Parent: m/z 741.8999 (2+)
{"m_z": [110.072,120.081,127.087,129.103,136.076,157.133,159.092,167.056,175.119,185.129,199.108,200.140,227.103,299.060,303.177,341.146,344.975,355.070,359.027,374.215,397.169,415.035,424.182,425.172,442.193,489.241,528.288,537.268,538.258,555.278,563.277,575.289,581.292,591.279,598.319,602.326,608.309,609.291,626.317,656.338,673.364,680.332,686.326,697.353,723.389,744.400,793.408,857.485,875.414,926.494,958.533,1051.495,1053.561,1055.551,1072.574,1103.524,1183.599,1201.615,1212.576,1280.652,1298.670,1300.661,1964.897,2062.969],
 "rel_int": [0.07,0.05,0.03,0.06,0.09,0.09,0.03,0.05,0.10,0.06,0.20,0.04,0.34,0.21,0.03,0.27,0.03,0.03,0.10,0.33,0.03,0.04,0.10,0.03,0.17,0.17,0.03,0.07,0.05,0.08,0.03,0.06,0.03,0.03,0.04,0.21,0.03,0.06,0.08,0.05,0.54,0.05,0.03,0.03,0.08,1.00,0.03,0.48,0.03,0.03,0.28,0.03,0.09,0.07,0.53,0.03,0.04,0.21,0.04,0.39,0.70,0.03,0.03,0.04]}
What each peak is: 175.119: y1 +R, 303.177: y3 +GA, 374.215: y4 +A, 489.241: y5 +D, 602.326: y6 +I, 673.364: y7 +A, 744.400: y8 +A, 857.485: y9 +L, 958.533: y10 +T, 1072.574: y11 +N, 1201.615: y12 +E, 1298.670: y13 +P, 185.129: b2 +LA, 626.317: b6, 656.338: y7-NH3, 1055.551: y11-NH3, 1183.599: y12-H2O, 1280.652: y13-H2O, 608.309: b6-H2O, 609.291: b6-NH3, 793.408: b8-NH3, 157.133: a2, 598.319: a6, 199.108: int(PE-CO), 227.103: int(PE), 341.146: int(PEN), 442.193: int(PENT), 555.278: int(PENTL)
Suggested sequence: LAPENTLAAIDAGAR [very strong]
Elemental formula: C63H107N19O22; Share of listed intensity explained: 78%; Backbone bonds with an ion: 12 of 14; From protein: Glycerophosphodiester phosphodiesterase (ugpQ, A0A7H8UD76); Protein's organism: Enterobacter cloacae; Stretches of unproven order: L1-A2, G13-A14

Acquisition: The sample originates from Enterobacter cloacae. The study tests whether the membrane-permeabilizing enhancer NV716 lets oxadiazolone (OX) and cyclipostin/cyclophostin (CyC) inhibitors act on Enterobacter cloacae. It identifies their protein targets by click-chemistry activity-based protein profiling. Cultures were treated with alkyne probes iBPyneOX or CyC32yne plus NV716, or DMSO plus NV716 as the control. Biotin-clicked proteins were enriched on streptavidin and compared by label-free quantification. Sample details: strain: ATCC 23355; material: cell lysate; extract: streptavidin enrichment of click-labelled proteins. The digestion used trypsin. Source instrument: Q Exactive Plus. These are deconvoluted peaks, so an ion of higher charge, the precursor included, can appear at its 1+ m/z.